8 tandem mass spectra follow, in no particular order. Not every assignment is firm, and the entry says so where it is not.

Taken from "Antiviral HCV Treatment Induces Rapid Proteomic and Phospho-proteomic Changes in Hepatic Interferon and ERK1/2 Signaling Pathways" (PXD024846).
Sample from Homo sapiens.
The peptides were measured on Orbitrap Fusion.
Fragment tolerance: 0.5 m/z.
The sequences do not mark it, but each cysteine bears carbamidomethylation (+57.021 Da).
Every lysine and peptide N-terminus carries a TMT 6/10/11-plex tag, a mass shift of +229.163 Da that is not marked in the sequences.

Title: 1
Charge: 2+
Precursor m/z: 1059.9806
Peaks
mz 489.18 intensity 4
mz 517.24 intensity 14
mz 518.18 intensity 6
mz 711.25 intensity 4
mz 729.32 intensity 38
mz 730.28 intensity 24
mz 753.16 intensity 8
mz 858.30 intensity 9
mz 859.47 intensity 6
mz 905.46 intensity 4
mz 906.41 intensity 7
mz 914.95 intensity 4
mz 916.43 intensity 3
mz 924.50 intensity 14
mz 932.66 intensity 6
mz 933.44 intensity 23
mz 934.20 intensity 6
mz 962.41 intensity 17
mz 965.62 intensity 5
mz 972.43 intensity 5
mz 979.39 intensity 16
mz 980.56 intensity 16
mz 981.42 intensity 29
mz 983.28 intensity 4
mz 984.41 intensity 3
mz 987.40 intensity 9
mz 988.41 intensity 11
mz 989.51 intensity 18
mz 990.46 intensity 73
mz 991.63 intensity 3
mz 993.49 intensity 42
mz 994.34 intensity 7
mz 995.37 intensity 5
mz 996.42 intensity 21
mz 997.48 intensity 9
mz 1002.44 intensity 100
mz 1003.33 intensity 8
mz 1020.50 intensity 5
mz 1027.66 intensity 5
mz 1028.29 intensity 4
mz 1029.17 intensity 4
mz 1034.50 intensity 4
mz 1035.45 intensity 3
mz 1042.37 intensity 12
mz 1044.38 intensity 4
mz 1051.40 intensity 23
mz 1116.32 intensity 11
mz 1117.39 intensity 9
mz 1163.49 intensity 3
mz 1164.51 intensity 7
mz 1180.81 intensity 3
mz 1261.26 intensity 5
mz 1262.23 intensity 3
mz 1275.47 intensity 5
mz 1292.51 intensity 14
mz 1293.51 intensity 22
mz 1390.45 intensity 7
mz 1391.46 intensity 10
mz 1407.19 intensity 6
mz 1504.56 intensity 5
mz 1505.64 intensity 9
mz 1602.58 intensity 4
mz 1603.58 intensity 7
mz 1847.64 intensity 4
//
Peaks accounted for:
- 1390.45: y11
- 1505.64: y12
- 1602.58: y13
- 517.24: b3
- 729.32: b5
- 858.30: b6
- 987.40: b7
- 1116.32: b8
- 905.46: y8-H3PO4
- 1034.50: y9-H3PO4
- 1163.49: y10-H3PO4
- 1292.51: y11-H3PO4
- 1504.56: y13-H3PO4
- 711.25: b5-H2O
- 489.18: a3
- 518.18: b3 iso1
- 859.47: b6 iso1
- 1117.39: b8 iso1
Interpretation: TGEPDEEEGTFRSS(+79.97)IR
Probability correct: 35%
Other possibilities: TGEPDEEEGTFRS(+79.97)SIR - 35%; TGEPDEEEGT(+79.97)FRSSIR - 30%

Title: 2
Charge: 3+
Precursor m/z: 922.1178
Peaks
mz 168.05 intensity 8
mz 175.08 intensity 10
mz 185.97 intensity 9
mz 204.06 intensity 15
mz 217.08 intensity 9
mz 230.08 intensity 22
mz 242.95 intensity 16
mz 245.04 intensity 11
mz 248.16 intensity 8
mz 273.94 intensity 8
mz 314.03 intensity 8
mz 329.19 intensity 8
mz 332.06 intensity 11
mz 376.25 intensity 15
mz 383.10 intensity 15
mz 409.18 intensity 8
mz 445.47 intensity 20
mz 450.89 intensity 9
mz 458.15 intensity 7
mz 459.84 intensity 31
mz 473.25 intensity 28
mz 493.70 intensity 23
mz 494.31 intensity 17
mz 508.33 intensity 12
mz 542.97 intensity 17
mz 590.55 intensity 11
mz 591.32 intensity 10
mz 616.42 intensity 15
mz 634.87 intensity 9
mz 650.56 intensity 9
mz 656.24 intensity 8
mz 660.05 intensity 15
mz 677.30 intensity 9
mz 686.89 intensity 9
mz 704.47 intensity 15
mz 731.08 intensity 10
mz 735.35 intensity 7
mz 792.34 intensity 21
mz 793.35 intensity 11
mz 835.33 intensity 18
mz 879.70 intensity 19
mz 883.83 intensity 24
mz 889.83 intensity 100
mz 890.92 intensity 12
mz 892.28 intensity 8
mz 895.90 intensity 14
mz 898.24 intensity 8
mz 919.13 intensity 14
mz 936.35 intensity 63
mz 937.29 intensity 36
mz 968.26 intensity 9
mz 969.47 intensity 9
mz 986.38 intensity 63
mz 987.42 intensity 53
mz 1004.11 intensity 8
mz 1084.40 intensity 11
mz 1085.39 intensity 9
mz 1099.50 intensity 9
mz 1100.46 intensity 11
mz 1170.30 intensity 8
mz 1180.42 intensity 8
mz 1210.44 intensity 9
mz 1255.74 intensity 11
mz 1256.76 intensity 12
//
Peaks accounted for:
- 175.08: y1
- 1084.40: y10
- 329.19: b1
- 677.30: b5
- 835.33: b7
- 936.35: b8
- 1210.44: b23++
- 735.35: y7-H3PO4
- 792.34: y8-H3PO4
- 986.38: y10-H3PO4
- 1099.50: y11-H3PO4
- 704.47: b13-H2O++
- 793.35: y8-H3PO4 iso1
- 937.29: b8 iso1
- 1085.39: y10 iso1
Interpretation: VSSSSGTTPFSSAAALPPGSYAS(+79.97)LGR
Probability correct: 60%
Other possibilities: VSSSSGTTPFSSAAALPPGS(+79.97)YASLGR - 40%

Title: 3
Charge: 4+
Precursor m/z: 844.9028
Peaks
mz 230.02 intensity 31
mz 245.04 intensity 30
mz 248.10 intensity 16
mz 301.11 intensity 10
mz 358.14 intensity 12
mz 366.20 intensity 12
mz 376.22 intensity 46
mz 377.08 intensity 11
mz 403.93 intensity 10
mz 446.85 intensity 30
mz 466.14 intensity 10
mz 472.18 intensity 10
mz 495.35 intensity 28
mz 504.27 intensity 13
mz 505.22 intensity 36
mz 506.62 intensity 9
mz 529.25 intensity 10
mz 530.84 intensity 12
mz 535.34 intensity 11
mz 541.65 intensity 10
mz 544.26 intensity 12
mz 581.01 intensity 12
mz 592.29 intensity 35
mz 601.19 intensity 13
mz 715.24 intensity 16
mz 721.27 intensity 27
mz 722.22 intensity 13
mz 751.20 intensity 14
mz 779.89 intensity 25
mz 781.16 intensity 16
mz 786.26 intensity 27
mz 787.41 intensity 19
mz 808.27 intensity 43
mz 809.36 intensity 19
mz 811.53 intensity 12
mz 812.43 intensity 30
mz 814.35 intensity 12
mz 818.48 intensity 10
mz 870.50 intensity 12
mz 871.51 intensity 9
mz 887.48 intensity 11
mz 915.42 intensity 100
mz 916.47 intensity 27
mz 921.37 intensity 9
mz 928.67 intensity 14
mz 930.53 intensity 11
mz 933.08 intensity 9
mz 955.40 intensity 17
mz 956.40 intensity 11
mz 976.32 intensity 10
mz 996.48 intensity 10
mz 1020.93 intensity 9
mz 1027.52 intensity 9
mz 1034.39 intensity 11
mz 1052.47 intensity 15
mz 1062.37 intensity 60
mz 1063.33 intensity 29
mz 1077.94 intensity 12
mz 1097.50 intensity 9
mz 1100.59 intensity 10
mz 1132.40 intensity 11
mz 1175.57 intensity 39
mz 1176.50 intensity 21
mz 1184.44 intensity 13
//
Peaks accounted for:
- 376.22: y1
- 505.22: y2
- 592.29: y3
- 721.27: y4
- 808.27: y5
- 955.40: y6
- 1097.50: y8
- 1184.44: y9
- 472.18: b2
- 601.19: b3
- 715.24: b4
- 786.26: b5
- 915.42: b6
- 1062.37: b7
- 1175.57: b8
- 358.14: y1-H2O or b4++
- 377.08: y1 iso1
- 722.22: y4 iso1
- 809.36: y5 iso1
- 916.47: b6 iso1
- 956.40: y6 iso1
- 1063.33: b7 iso1
- 1176.50: b8 iso1
Interpretation: ELENAEFIPM(+15.99)PDS(+79.97)PSPLSAAFSESEK
Probability correct: 50%
Other possibilities: ELENAEFIPM(+15.99)PDSPS(+79.97)PLSAAFSESEK - 45%

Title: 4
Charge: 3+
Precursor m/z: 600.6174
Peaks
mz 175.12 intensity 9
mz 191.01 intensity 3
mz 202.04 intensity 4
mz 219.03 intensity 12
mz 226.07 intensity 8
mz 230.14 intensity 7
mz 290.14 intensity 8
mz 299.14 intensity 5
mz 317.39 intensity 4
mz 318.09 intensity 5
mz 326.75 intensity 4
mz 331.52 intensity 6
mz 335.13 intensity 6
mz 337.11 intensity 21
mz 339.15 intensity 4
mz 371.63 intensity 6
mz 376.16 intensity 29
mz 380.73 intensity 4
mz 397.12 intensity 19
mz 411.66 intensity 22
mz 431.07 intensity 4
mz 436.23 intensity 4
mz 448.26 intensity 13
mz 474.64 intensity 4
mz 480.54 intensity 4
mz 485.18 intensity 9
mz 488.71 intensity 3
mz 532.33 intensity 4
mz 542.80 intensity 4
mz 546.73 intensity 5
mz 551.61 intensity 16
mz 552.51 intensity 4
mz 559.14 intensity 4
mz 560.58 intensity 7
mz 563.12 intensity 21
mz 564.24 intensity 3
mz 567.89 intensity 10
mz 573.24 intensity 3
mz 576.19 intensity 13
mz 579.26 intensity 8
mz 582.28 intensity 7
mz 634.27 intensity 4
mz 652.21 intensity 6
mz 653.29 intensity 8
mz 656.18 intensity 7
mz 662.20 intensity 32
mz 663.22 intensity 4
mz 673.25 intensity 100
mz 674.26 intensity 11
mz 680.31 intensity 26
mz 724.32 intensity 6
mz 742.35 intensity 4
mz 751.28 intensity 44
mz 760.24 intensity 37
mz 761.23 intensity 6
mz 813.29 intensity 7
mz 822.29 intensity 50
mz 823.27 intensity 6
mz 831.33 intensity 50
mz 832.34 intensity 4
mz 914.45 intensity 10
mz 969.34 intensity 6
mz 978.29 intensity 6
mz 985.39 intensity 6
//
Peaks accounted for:
- 175.12: y1
- 335.13: y2
- 448.26: y3
- 576.19: y4
- 673.25: y5
- 337.11: y5++
- 760.24: y6
- 831.33: y7
- 978.29: y8
- 397.12: b1
- 680.31: b4
- 751.28: b5
- 822.29: b6
- 411.66: b6++
- 969.34: b7
- 485.18: b7++
- 318.09: y2-NH3
- 559.14: y4-NH3
- 742.35: y6-H2O
- 551.61: y10-H2O++
- 563.12: b3-H2O
- 582.28: b4-H3PO4
- 662.20: b4-H2O
- 653.29: b5-H3PO4
- 436.23: b7-H3PO4++
- 567.89: precursor-H3PO4+++
- 663.22: b4-H2O iso1
- 674.26: y5 iso1
- 761.23: y6 iso1
- 823.27: b6 iso1
- 832.34: y7 iso1
Interpretation: S(+79.97)PSVAAM(+15.99)ASPQLCR
Probability correct: 98%

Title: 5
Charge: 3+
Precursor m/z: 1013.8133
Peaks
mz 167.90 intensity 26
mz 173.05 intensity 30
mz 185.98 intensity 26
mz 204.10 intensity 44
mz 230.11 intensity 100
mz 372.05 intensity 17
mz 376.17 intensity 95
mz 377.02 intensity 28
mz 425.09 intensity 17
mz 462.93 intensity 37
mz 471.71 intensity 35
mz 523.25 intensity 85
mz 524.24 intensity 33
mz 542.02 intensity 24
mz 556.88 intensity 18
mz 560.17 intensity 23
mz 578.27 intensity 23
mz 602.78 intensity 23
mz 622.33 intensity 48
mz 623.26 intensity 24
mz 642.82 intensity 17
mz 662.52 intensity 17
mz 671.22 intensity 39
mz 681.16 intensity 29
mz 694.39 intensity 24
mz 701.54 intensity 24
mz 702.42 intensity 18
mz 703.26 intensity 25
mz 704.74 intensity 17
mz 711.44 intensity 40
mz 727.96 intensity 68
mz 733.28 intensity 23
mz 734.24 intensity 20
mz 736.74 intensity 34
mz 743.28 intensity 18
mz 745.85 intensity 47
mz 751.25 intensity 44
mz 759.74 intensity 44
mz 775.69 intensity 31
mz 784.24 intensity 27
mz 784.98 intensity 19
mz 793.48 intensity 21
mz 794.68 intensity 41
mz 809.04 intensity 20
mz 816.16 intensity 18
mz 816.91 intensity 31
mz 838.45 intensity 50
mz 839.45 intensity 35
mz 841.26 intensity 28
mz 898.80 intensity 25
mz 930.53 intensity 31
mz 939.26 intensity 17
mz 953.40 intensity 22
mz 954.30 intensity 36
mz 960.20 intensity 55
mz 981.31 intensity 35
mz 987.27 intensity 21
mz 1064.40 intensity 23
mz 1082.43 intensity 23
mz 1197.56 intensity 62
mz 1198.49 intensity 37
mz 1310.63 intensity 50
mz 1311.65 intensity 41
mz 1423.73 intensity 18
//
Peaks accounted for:
- 523.25: y2
- 622.33: y3
- 751.25: y4
- 838.45: y5
- 953.40: y6
- 1082.43: y7
- 1197.56: y8
- 1310.63: y9
- 1423.73: y10
- 841.26: y13++
- 560.17: b3
- 809.04: b13++
- 733.28: y4-H2O
- 1064.40: y7-H2O
- 602.78: b9-H3PO4++
- 703.26: b12-H3PO4++
- 743.28: b12-H2O++
- 759.74: b13-H3PO4++
- 930.53: b16-H3PO4++
- 376.17: y1 or a2
- 981.31: precursor-H3PO4+++
- 524.24: y2 iso1
- 623.26: y3 iso1
- 839.45: y5 iso1
- 1198.49: y8 iso1
- 1311.65: y9 iso1
Interpretation: SSRPSM(+15.99)DS(+79.97)EGGSLLLDEDSEVFK
Probability correct: 35%
Other possibilities: SS(+79.97)RPSM(+15.99)DSEGGSLLLDEDSEVFK - 20%; SSRPS(+79.97)M(+15.99)DSEGGSLLLDEDSEVFK - 15%; SSRPSM(+15.99)DSEGGS(+79.97)LLLDEDSEVFK - 15%; something else - 15%

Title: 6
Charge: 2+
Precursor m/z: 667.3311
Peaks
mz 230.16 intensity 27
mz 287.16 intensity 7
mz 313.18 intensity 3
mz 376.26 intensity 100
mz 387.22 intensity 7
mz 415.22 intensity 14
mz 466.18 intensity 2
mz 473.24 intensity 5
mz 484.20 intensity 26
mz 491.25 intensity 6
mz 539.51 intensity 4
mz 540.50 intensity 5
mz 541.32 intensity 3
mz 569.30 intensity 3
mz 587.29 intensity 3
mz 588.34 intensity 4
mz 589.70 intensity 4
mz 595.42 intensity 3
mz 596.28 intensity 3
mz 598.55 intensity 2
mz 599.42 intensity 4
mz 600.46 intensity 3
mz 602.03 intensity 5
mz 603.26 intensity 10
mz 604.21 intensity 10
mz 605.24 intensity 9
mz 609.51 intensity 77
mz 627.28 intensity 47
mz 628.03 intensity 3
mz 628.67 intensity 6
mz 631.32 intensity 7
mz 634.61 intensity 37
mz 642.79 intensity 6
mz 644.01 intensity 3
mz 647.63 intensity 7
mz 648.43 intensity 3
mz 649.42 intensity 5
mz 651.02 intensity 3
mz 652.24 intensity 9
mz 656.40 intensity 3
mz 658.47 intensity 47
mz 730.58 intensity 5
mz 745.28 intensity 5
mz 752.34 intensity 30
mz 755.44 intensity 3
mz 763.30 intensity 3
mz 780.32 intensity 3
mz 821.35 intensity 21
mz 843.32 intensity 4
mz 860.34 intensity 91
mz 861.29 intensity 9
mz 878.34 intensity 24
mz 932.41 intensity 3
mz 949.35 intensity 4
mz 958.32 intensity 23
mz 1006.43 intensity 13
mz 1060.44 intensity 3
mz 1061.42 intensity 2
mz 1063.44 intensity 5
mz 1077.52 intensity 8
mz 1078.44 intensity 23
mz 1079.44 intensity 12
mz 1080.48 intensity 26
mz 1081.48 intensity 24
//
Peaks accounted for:
- 376.26: y1
- 491.25: y2
- 752.34: y4
- 287.16: b1
- 415.22: b2
- 843.32: b5
- 958.32: b6
- 473.24: y2-H2O
- 587.29: y3-H2O
- 588.34: y3-NH3
- 821.35: y5-H3PO4
- 949.35: y6-H3PO4
- 484.20: b3-H3PO4
- 631.32: b4-H3PO4
- 745.28: b5-H3PO4
- 860.34: b6-H3PO4
- 387.22: a2
- 658.47: precursor-H2O++
- 861.29: b6-H3PO4 iso1
Interpretation: GQS(+79.97)FNDK
Probability correct: 99%

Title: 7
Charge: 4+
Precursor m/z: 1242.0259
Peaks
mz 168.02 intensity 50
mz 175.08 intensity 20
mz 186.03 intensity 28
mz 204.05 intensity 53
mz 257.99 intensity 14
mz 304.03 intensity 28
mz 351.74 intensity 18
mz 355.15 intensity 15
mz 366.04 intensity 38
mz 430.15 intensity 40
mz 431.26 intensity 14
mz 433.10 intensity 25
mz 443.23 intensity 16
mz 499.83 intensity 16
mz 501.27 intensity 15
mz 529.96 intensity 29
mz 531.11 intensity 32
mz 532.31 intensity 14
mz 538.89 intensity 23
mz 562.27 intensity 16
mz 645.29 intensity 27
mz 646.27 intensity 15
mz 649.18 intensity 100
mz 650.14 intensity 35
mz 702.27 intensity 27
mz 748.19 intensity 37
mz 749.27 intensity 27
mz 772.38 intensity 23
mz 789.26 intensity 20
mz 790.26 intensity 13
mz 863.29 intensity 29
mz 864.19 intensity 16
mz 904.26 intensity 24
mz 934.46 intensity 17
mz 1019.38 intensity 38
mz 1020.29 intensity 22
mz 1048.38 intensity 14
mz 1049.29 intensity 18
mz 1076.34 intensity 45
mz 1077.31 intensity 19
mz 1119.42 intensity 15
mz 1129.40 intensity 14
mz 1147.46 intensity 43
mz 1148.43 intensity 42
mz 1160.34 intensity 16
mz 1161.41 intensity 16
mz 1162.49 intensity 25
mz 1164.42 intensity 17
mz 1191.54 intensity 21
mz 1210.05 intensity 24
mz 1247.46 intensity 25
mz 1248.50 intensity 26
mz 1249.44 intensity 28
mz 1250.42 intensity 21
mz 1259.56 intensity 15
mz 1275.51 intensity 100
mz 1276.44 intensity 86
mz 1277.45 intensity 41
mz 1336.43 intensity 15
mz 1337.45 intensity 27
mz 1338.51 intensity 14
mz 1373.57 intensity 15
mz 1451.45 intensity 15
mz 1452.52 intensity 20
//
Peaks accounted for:
- 175.08: y1
- 304.03: y2
- 433.10: y3
- 562.27: y4
- 649.18: y5
- 748.19: y6
- 863.29: y7
- 934.46: y8
- 1048.38: y9
- 1162.49: y10
- 1249.44: y11
- 1336.43: y12
- 1451.45: y13
- 430.15: b2
- 531.11: b3
- 645.29: b4
- 702.27: b5
- 351.74: b5++
- 789.26: b6
- 1019.38: b8
- 1076.34: b9
- 1147.46: b10
- 1275.51: b11
- 1129.40: b10-H2O
- 1119.42: a10
- 1247.46: a11
- 431.26: b2 iso1
- 532.31: b3 iso1
- 646.27: b4 iso1
- 650.14: y5 iso1
- 790.26: b6 iso1
- 864.19: y7 iso1
- 1020.29: b8 iso1
- 1077.31: b9 iso1
- 1250.42: y11 iso1
- 1276.44: b11 iso1
Interpretation: SITNGSDDGAQPSTSTAQEQDDVLIVDS(+79.97)DEEDSSNNADVSEEER
Probability correct: 25%
Other possibilities: SITNGSDDGAQPS(+79.97)TSTAQEQDDVLIVDSDEEDSSNNADVSEEER - 25%; SITNGSDDGAQPSTS(+79.97)TAQEQDDVLIVDSDEEDSSNNADVSEEER - 20%; SITNGSDDGAQPST(+79.97)STAQEQDDVLIVDSDEEDSSNNADVSEEER - 10%; something else - 20%

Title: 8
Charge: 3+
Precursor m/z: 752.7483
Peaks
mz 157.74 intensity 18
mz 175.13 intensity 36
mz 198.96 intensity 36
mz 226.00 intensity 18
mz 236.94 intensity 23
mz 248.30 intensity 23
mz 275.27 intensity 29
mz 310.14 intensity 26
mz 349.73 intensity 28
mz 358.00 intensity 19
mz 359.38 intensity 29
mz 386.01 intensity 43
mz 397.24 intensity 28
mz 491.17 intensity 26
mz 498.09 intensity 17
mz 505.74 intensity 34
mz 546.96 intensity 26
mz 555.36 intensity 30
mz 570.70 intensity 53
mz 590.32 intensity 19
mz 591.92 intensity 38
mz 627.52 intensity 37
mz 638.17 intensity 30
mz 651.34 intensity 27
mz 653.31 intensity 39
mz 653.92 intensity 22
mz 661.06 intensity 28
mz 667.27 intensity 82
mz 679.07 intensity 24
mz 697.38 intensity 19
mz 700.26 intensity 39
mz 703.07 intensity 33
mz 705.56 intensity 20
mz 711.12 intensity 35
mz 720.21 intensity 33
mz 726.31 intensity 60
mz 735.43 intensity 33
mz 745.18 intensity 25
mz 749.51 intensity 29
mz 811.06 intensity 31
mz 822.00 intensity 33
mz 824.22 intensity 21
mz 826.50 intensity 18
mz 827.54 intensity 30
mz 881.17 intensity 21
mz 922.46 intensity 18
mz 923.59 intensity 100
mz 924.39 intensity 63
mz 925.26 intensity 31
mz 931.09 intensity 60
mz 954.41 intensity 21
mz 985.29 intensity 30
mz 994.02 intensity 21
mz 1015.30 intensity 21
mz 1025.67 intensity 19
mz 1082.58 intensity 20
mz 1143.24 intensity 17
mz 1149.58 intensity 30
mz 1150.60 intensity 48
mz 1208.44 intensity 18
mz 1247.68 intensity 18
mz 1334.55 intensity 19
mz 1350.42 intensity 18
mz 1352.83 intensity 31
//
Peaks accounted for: nothing assigned
Interpretation: no peptide assigned